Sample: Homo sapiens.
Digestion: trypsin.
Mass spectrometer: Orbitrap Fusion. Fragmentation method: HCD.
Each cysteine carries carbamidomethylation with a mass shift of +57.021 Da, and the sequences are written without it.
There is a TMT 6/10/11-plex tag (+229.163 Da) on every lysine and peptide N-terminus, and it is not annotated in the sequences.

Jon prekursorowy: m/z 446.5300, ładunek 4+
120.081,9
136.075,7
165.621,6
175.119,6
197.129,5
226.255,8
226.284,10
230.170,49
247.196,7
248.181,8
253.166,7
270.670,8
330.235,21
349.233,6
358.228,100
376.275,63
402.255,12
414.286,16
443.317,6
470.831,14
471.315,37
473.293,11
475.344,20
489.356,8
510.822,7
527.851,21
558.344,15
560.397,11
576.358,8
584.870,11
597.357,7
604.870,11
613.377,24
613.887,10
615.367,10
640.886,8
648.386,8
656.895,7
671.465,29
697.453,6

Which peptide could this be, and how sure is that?
QLSGNNIRPVVK
Reliability: near certain
Not ruled out: none in contention

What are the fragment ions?
376.275 → y1
475.344 → y2
671.465 → y4
414.286 → y5²⁺
470.831 → y6²⁺
527.851 → y7²⁺
584.870 → y8²⁺
613.377 → y9²⁺
656.895 → y10²⁺
358.228 → b1
471.315 → b2
558.344 → b3
615.367 → b4
576.358 → y8-NH3²⁺
604.870 → y9-NH3²⁺
648.386 → y10-NH3²⁺
597.357 → b4-H2O
330.235 → a1
443.317 → a2
197.129 → int. PV
230.170 → tag ion

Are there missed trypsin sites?
Missed sites: 0.

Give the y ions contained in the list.
y1, y2, y4, y5, y6, y7, y8, y9 and y10.

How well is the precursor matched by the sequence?
Calculated m/z 446.5293 implies an error of +1.5 ppm.

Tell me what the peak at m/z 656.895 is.
The ion y10²⁺ gives the peak at m/z 656.895; it corresponds to the last 10 residues (SGNNIRPVVK), charge 2+.